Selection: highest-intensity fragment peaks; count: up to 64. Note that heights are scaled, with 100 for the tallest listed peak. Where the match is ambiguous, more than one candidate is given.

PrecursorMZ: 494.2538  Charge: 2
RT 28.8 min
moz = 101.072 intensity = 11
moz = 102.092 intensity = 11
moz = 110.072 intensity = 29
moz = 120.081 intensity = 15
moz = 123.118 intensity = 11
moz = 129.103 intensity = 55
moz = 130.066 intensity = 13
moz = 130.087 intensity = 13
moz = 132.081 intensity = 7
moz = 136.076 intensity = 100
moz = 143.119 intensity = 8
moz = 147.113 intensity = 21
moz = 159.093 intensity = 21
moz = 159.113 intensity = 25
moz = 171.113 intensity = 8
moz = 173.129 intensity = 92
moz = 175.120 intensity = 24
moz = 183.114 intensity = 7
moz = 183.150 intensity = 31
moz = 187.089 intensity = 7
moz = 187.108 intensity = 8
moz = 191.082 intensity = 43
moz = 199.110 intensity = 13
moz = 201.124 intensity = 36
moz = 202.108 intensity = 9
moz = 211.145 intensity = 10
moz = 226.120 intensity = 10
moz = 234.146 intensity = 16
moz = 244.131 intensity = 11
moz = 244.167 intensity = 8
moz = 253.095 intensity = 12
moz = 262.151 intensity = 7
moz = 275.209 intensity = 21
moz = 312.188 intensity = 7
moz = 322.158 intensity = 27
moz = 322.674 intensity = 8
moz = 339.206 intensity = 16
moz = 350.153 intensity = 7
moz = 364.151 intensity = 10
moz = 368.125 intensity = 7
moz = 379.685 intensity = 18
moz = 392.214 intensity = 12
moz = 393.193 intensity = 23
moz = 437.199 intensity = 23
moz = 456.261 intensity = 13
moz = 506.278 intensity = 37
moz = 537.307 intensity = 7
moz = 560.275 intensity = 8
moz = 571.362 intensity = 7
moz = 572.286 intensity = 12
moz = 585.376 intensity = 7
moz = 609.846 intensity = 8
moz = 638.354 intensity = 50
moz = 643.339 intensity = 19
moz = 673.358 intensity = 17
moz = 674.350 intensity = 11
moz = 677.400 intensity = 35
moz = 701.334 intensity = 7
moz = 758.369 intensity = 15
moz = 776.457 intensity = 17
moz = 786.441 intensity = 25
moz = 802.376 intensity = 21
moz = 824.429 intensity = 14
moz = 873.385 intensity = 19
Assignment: YWTFDKK [very strong]
Chemical formula: C49H66N10O12
Calculated mass: 986.4862 Da
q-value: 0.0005
Neutral mass: 986.493 Da
Assigned peaks: 120.081 [immonium F], 129.103 [y1-H2O], 130.087 [y1-NH3], 136.076 [immonium Y], 147.113 [y1], 159.093 [immonium W], 275.209 [y2], 322.158 [a2], 350.153 [b2], 364.151 [TFD internal], 537.307 [y4], 638.354 [y5], 824.429 [y6]

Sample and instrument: Biological source: Saccharomyces cerevisiae. Sample conditions: material: mitochondria; genotype: fmp40 deletion; method: Orbitrap Exploris 480, DDA positive mode. Proteins were proteolysed with trypsin. Precursor fragmentation: HCD.